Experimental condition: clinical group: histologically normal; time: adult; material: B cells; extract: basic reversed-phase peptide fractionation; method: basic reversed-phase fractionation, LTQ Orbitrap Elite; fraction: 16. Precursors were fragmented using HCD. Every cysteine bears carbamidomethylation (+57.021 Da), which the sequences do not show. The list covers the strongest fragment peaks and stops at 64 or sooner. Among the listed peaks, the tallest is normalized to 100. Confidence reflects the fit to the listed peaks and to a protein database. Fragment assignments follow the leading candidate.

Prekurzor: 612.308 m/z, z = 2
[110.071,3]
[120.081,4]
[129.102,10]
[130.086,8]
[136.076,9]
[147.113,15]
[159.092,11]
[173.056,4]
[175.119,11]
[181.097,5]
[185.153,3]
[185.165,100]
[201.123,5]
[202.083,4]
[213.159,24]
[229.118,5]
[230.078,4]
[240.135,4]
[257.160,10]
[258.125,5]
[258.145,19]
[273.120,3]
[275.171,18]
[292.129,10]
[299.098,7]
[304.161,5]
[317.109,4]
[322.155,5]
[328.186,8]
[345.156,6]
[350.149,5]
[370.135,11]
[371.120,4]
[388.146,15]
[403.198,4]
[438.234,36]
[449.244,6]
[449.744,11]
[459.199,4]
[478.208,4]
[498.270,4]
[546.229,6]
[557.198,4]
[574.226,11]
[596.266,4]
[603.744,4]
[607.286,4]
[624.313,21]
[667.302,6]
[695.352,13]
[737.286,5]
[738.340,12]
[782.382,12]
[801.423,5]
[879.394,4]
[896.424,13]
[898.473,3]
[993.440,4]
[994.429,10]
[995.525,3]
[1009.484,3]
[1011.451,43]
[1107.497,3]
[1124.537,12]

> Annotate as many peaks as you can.
  147.113 y1+ +K
  275.171 y2+ +Q
  438.234 y3+ +Y
  624.313 y4+ +W
  695.352 y5+ +A
  782.382 y6+ +S
  896.424 y7+ +N
  1011.451 y8+ +D
  1124.537 y9+ +L
  213.159 b2+ +VL
  328.186 b3+ +D
  129.102 y1-H2O+
  130.086 y1-NH3+
  257.160 y2-H2O+
  258.145 y2-NH3+
  607.286 y4-NH3+
  879.394 y7-NH3+
  993.440 y8-H2O+
  994.429 y8-NH3+
  185.165 a2+
  201.123 int. LD-CO
  202.083 int. NS
  229.118 int. LD
  230.078 int. DN
  258.125 int. AW
  273.120 int. NSA
  292.129 int. YQ
  299.098 int. DNS-H2O
  317.109 int. DNS
  322.155 int. WY-CO
  345.156 int. SAW
  350.149 int. WY
  388.146 int. DNSA
  459.199 int. NSAW
  478.208 int. WYQ
  136.076 Imm-Y
  159.092 Imm-W

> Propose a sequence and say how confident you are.
1. VLDNSAWYQK (very strong, 99%)

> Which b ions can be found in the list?
b2 and b3.

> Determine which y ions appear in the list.
y1, y2, y3, y4, y5, y6, y7, y8 and y9.

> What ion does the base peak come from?
You are looking at a2+ at m/z 185.165, which corresponds to the first 2 residues (VL), charge 1+, minus CO.

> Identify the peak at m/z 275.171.
Peak m/z 275.171 -> y2+: the last 2 residues (QK), charge 1+.